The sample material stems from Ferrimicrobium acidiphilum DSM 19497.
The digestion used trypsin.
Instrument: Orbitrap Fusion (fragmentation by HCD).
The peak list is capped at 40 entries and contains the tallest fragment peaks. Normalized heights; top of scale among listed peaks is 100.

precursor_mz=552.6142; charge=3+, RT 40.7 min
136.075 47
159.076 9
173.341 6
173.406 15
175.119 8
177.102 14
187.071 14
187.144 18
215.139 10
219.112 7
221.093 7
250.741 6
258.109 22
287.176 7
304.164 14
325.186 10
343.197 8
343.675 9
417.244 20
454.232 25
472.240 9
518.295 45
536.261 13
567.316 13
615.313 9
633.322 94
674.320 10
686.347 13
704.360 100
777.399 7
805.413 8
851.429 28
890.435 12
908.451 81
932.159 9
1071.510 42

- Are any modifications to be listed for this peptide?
  No, none.

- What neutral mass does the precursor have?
  1654.821 Da, found by subtracting 1.00728 from the m/z and multiplying the difference by 3.

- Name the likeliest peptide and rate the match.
  ADAITLYGFADTLER (very strong, 99%)

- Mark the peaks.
  y1 (175.119) | y2 (304.164) | y3 (417.244) | y4 (518.295) | y5 (633.322) | y6 (704.360) | y7 (851.429) | y8 (908.451) | y9 (1071.510) | y9++ (536.261) | b2 (187.071) | b3 (258.109) | b5 (472.240) | b8 (805.413) | y5-H2O (615.313) | y6-H2O (686.347) | y6-H2O++ (343.675) | y8-H2O (890.435) | b5-H2O (454.232) | b6-H2O (567.316) | a2 (159.076) | internal IT-CO (187.144) | internal IT (215.139) | internal FA (219.112) | internal YG (221.093) | Y immonium (136.075)